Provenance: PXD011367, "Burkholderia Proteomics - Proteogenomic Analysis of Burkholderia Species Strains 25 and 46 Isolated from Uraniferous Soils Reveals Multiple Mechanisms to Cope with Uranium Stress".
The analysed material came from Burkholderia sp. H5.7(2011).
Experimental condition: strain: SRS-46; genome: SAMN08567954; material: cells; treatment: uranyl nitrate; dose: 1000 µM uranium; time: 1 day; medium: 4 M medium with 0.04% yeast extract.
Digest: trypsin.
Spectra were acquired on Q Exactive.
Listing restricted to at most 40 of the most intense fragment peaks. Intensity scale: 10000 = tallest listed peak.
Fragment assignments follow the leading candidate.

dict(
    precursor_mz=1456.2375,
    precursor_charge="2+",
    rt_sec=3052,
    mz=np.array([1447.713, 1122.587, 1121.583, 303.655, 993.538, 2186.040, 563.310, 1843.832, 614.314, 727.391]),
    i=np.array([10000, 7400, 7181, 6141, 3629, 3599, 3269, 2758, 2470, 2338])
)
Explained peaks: 563.310 y5, 993.538 y9, 1121.583 y10 +Q, 614.314 b6, 727.391 b7 +I, 1447.713 prec-NH3²⁺, 1122.587 y10+i
Proposed peptides:
  EAGIKDIQTLYTNDLDQGPYISSTLR - 60%